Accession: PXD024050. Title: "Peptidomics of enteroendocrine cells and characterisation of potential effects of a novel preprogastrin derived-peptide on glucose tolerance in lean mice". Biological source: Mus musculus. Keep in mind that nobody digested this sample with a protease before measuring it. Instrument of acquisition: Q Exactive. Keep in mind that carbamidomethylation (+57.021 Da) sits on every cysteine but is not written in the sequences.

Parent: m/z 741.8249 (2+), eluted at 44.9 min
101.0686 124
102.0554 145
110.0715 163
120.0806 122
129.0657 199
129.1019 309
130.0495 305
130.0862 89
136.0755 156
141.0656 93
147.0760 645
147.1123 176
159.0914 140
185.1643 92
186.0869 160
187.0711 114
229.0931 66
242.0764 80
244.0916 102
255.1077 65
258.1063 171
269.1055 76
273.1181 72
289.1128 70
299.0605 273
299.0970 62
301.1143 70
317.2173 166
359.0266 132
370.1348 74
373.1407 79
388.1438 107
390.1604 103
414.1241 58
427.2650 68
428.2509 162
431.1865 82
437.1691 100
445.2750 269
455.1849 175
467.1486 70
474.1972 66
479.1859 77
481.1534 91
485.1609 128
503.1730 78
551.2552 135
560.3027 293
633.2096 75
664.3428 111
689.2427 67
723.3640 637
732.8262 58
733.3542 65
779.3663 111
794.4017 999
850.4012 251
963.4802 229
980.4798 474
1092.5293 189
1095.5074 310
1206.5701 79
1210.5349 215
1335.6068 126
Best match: AGGSDDWAYDQGIK
Probability correct: 0.99
Other candidates: none close
PTMs: none; Formula: C64H91N17O24; Calculated monoisotopic mass: 1481.6423 Da; Share of listed intensity explained: 52%; Backbone bonds with an ion: 11 of 13; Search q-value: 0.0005; Protein: Carboxypeptidase B (Cpb1, B2RS76); Location: 357-370; Protein's organism: Mus musculus; Residues the ladder does not order: A1-G2, G12-I13
Fragment assignments: b2 (129.0657), y1-H2O (129.1019), y1-NH3 (130.0862), immonium Y (136.0755), y1 (147.1123), immonium W (159.0914), b3 (186.0869), internal-DQ (244.0916), b4-H2O (255.1077), b4 (273.1181), internal-DQG (301.1143), y3 (317.2173), b5-H2O (370.1348), b5 (388.1438), y4-H2O (427.2650), y4-NH3 (428.2509), y4 (445.2750), b6-H2O (485.1609), b6 (503.1730), y5 (560.3027), y6 (723.3640), parent-H2O++ (732.8262), y7 (794.4017), y8 (980.4798), y9 (1095.5074), y10 (1210.5349)
Likely interfering peptide: LGEHNIDALEGGEQ (2+, m/z 741.35): y1 (147.0760), y4 (390.1604), b5 (551.2552), b6 (664.3428), b7 (779.3663), b8 (850.4012), b9 (963.4802), b10 (1092.5293), b12 (1206.5701), b13 (1335.6068)